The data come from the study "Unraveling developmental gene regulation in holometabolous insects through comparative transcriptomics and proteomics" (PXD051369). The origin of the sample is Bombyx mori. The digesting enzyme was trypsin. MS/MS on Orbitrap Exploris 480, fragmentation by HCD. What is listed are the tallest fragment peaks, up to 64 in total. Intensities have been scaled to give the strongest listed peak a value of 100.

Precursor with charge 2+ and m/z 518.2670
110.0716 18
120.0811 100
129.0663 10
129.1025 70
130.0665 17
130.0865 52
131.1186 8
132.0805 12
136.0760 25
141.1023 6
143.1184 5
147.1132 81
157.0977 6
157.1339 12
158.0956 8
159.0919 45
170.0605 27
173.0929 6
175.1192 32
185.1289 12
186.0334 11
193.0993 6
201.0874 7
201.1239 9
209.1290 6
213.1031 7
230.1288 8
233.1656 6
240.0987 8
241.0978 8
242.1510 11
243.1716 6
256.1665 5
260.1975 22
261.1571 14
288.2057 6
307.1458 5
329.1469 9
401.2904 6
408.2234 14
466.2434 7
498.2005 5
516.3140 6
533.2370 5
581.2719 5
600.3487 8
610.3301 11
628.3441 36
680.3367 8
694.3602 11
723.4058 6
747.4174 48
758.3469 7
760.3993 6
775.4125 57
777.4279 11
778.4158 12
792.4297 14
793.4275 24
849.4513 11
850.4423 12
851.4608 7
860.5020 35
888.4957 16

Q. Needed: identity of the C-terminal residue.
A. Lysine, written K.

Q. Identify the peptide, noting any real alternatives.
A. WAEQIFNK
Chance of being right: 0.98

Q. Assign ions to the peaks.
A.
* 147.1132 = y1
* 261.1571 = y2
* 408.2234 = y3
* 778.4158 = y6
* 849.4513 = y7
* 129.1025 = y1-18
* 130.0865 = y1-17
* 760.3993 = y6-18
* 498.2005 = b4-17
* 758.3469 = b6-17
* 230.1288 = a2
* 329.1469 = int AEQ
* 120.0811 = Imm-F
* 159.0919 = Imm-W

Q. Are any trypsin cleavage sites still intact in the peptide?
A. None.

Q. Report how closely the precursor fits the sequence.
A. We calculate m/z 518.2665, so the error is +0.9 ppm.